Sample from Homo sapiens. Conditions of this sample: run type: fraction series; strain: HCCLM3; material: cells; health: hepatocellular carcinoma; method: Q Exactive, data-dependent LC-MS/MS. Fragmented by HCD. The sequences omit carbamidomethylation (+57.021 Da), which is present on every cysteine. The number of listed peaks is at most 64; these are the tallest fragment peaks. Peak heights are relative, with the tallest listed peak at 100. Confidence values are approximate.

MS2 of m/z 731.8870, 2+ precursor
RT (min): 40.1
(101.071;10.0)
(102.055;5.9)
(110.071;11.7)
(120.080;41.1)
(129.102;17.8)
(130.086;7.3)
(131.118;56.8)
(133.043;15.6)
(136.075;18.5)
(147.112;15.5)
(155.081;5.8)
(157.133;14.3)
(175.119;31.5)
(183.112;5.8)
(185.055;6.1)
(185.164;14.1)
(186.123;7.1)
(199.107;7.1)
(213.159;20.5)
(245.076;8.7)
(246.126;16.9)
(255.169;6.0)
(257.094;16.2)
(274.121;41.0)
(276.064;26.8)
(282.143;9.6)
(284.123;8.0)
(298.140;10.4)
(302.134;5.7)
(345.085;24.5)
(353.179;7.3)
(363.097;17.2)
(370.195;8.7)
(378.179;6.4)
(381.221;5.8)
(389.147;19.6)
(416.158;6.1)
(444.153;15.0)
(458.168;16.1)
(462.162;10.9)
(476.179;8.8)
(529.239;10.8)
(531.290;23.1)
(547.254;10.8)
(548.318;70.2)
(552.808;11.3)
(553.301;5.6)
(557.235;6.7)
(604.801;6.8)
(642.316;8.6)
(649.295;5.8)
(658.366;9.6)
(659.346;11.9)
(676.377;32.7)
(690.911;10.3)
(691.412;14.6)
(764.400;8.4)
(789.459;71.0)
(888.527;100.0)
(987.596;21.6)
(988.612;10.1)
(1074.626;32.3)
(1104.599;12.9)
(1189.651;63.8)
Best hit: LCDSVVLQPYLR (very strong)
PTMs: only the fixed ones
Calculated monoisotopic mass: 1461.7650 Da
Matched intensity: 63%
Bond coverage: 8 of 11
From protein: E3 ubiquitin-protein ligase UBR5 (UBR5, O95071)
Location: 1092-1103
Neutral mass: 1461.759 Da
Peak annotations:
* 101.071 = Imm-Q
* 133.043 = Imm-C(cam)
* 136.075 = Imm-Y
* 175.119 = y1
* 185.164 = internal-VL-CO
* 213.159 = internal-VL
* 246.126 = a2
* 274.121 = b2
* 276.064 = internal-CD
* 284.123 = internal-DSV-H2O
* 302.134 = internal-DSV
* 345.085 = internal-CDS-H2O
* 363.097 = internal-CDS
* 389.147 = b3
* 458.168 = b4-H2O
* 462.162 = internal-CDSV
* 476.179 = b4
* 531.290 = y4-NH3
* 548.318 = y4
* 557.235 = b5-H2O
* 659.346 = y5-NH3
* 676.377 = y5
* 789.459 = y6
* 888.527 = y7
* 987.596 = y8
* 1074.626 = y9
* 1189.651 = y10